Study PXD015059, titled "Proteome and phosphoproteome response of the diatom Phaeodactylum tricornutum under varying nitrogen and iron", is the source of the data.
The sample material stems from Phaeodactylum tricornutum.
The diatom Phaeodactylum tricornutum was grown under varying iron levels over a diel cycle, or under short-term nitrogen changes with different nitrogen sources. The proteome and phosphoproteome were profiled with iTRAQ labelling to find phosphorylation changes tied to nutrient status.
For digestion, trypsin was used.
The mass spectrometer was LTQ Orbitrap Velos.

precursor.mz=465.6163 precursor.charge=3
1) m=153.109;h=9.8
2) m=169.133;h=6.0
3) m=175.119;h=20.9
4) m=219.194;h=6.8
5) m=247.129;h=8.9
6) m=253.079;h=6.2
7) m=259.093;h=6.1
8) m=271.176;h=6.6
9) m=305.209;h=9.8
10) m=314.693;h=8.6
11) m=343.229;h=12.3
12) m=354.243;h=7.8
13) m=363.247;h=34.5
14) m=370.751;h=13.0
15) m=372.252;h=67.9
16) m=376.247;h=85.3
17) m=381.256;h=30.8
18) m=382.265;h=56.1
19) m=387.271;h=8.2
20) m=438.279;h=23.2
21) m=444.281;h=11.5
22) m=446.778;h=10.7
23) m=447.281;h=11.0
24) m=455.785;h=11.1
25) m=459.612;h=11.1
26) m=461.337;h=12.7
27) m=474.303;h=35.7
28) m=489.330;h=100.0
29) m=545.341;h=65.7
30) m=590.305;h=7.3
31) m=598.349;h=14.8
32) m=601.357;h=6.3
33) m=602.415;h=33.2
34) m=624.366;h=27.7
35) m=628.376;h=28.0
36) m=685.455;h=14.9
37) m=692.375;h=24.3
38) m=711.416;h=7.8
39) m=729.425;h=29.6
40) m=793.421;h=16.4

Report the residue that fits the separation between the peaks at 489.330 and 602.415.
Measured gap 113.085 versus residue mass 113.084: a match to leucine or isoleucine (L/I).

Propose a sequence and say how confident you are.
[iTRAQ8plex]-ALLTM[Oxidation]ASVLR
How sure: 0.99

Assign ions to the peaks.
175.119: y1; 387.271: y3; 474.303: y4; 545.341: y5; 692.375: y6; 793.421: y7; 376.247: b1; 489.330: b2; 602.415: b3; 271.176: y2-NH3; 628.376: y6-CH4SO; 729.425: y7-CH4SO; 685.455: b4-H2O; 461.337: a2; 444.281: precursor-CH4SO^3+; 459.612: precursor-H2O^3+

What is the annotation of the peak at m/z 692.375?
That's y6 at m/z 692.375, in other words the last 6 residues (MASVLR), charge 1+.

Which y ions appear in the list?
y1, y3, y4, y5, y6 and y7.